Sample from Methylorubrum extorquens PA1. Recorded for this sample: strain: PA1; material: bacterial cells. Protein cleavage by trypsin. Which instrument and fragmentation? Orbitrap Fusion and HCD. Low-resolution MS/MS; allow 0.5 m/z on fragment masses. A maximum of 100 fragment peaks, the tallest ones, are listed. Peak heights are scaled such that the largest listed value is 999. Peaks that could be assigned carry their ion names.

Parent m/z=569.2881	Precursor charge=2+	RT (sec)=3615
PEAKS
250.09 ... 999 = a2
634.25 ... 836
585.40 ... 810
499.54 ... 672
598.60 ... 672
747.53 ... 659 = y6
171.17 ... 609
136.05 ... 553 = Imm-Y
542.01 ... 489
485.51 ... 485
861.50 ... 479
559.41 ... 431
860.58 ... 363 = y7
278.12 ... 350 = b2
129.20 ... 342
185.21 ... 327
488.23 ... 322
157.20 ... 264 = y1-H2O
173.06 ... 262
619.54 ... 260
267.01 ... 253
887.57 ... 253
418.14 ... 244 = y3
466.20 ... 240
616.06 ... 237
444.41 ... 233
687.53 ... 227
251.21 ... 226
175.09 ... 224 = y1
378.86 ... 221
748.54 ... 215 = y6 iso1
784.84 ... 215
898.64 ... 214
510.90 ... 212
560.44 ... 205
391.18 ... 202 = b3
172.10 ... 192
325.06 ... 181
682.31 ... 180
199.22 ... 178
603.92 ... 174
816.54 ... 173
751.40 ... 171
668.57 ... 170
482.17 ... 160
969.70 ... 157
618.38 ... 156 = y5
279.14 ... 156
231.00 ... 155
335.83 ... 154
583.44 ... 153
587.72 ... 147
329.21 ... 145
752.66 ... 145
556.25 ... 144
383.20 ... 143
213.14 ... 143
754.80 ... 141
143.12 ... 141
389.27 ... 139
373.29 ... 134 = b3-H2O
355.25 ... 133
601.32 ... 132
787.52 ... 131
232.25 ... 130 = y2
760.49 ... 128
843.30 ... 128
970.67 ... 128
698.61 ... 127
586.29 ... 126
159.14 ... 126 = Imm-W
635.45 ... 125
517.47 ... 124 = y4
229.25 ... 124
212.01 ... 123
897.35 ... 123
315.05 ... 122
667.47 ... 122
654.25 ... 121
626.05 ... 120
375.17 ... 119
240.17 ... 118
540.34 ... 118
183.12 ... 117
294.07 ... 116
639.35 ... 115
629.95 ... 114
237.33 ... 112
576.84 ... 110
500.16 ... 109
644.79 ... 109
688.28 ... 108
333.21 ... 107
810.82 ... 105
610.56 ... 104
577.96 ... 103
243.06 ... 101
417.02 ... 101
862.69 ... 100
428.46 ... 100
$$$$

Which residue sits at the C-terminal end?
Arginine, i.e. R.

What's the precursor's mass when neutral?
1136.562 Da, from (m/z − 1.00728) × 2.

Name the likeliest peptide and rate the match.
1. NYIETVWGR (99%)